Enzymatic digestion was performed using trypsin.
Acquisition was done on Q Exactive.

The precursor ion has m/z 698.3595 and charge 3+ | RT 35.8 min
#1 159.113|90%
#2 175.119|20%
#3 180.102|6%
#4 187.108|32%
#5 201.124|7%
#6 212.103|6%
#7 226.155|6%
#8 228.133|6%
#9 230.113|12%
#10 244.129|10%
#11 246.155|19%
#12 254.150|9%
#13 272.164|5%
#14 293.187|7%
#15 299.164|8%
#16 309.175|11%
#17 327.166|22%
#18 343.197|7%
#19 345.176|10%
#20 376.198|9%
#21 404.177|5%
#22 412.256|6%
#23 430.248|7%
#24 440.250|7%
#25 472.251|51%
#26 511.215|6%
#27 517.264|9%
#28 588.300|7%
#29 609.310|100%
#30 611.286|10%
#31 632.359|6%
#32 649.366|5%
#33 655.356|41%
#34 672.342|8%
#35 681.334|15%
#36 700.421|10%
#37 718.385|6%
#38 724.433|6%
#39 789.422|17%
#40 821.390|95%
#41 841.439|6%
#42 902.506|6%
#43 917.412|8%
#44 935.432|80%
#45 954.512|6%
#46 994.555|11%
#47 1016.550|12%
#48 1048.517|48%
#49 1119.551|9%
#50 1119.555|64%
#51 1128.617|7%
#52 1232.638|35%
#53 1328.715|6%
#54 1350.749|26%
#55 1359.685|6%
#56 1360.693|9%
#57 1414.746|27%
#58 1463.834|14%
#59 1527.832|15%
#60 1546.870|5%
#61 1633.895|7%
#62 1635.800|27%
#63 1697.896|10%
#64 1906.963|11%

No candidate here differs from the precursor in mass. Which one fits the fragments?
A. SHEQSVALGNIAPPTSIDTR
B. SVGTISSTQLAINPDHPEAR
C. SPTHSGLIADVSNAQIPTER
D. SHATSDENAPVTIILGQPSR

B, SVGTISSTQLAINPDHPEAR. Totals of matched b and y ions: 2 for A, 15 for B, 2 for C and 1 for D.

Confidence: near certain, 99%
Fragment matches:
159.113 → a2+
175.119 → y1+
187.108 → b2+
201.124 → internal IS
212.103 → internal NP
228.133 → internal IN
230.113 → internal TQ
244.129 → b3+
246.155 → y2+
327.166 → b4-H2O+
343.197 → internal TQL
345.176 → b4+
404.177 → internal SSTQ
412.256 → internal LAIN
440.250 → b5-H2O+
472.251 → y4+
609.310 → y5+
672.342 → y12-NH3++
821.390 → y7+
935.432 → y8+
1048.517 → y9+
1119.555 → y10+
1232.638 → y11+
1360.693 → y12+
1635.800 → y15+
1906.963 → y18+